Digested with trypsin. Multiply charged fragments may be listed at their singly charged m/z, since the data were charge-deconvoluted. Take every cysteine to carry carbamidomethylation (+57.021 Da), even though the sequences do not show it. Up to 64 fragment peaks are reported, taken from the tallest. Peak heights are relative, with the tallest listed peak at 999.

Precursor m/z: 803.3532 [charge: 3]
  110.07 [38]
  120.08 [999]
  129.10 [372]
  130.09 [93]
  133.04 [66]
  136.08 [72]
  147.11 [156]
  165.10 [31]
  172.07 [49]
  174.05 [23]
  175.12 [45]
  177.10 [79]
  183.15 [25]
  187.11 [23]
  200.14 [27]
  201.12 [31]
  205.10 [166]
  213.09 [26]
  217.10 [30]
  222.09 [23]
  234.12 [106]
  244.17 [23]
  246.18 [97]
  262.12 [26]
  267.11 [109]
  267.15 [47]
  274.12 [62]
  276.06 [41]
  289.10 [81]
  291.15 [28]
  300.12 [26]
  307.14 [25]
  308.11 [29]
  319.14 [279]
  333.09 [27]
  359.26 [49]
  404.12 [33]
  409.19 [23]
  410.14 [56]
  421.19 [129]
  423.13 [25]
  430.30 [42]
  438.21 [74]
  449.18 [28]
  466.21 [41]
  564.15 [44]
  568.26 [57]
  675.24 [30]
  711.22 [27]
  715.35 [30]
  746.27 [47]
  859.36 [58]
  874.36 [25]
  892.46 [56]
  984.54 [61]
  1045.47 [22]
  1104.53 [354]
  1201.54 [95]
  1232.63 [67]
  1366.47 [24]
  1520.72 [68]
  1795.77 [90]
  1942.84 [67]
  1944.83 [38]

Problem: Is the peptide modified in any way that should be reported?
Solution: No, none.

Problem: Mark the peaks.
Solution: 120.08 = Imm-F; 129.10 = y1-H2O; 130.09 = y1-NH3; 133.04 = Imm-C(cam); 147.11 = y1; 172.07 = int. GN; 177.10 = a2; 200.14 = int. AK; 205.10 = b2; 213.09 = int. PD; 234.12 = int. NF-CO; 246.18 = y2; 262.12 = int. NF; 276.06 = int. CD; 289.10 = int. CQ; 291.15 = a3; 300.12 = int. PDS; 308.11 = int. FC; 319.14 = b3; 333.09 = int. DCG; 359.26 = y3; 404.12 = int. DCGA; 409.19 = int. NFF; 423.13 = int. FCD; 430.30 = y4; 438.21 = y8-NH3++; 449.18 = b4-NH3; 466.21 = b4; 675.24 = int. PDSSCQ; 892.46 = y8; 1045.47 = y18++; 1104.53 = y10; 1232.63 = y11; 1520.72 = y14; 1795.77 = y16; 1942.84 = y17

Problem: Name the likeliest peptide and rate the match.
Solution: FGNFFCDCGAKPDSSCQALVK
Match confidence: firm, 99%
Not ruled out: n/a

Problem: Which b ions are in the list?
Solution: b2, b3 and b4.

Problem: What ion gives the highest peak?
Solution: m/z 120.08 represents Imm-F, namely the immonium ion of phenylalanine.

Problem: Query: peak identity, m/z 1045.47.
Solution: m/z 1045.47 is identified as y18++, representing the last 18 residues (FFCDCGAKPDSSCQALVK), charge 2+.